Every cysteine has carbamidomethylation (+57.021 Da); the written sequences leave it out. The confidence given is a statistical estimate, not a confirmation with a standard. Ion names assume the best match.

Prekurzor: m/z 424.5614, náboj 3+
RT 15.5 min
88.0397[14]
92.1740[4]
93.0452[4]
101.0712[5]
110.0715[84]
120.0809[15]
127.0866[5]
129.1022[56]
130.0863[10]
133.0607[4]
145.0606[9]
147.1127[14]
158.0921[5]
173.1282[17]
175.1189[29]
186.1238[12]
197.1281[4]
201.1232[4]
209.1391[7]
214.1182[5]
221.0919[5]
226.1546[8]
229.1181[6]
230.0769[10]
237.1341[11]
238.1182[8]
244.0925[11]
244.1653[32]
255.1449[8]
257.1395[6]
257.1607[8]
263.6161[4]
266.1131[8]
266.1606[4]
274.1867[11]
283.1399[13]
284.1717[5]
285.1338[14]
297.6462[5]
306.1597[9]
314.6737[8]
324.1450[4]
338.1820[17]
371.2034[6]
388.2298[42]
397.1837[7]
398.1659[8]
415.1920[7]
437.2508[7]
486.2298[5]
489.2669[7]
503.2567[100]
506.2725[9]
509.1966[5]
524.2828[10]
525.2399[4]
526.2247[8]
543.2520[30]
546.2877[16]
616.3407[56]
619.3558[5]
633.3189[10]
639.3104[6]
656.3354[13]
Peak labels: 175.1189 -> y(1) | 274.1867 -> y(2) | 388.2298 -> y(3) | 503.2567 -> y(4) | 616.3407 -> y(5) | 415.1920 -> b(4) | 543.2520 -> b(5) | 656.3354 -> b(6) | 158.0921 -> y(1)-NH3 | 257.1607 -> y(2)-NH3 | 371.2034 -> y(3)-NH3 | 486.2298 -> y(4)-NH3 | 283.1399 -> b(3)-NH3 | 397.1837 -> b(4)-H2O | 398.1659 -> b(4)-NH3 | 525.2399 -> b(5)-H2O | 526.2247 -> b(5)-NH3 | 263.6161 -> b(5)-NH3++ | 639.3104 -> b(6)-NH3 | 186.1238 -> int. GK | 214.1182 -> int. NV | 229.1181 -> int. ID | 230.0769 -> int. DN | 244.0925 -> int. DQ | 88.0397 -> imm. D | 101.0712 -> imm. Q
Suggested sequence: NGKDQIIDNVR
Match confidence: 99%
PTMs: none
Calculated monoisotopic mass: 1270.6630 Da
Matched intensity: 48%
Bonds covered: 7 of 10
Protein match: Membrane protein, putative phage protein (VSAL_I1921, B6EGM6)
Location: 80-90
Observed mass: 1270.662 Da
Residues whose order the peaks leave open: N1-D4
Probable co-eluting peptide: TVHVSLSGGSTPK (3+), giving 147.1127 -> y(1) | 201.1232 -> b(2) | 244.1653 -> y(2) | 338.1820 -> b(3) | 437.2508 -> b(4) | 489.2669 -> y(5) | 524.2828 -> b(5) | 546.2877 -> y(6) | 633.3189 -> y(7)

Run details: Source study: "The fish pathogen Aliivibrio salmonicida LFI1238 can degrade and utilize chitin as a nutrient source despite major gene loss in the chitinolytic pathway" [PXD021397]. Material from Aliivibrio salmonicida LFI1238 was analysed. Sample conditions: strain: LFI1238; medium: minimal medium with 1% beta-chitin as sole carbon source; time: mid-exponential phase. The peptides come from proteins digested with trypsin. Instrument = Q Exactive; fragmentation = HCD.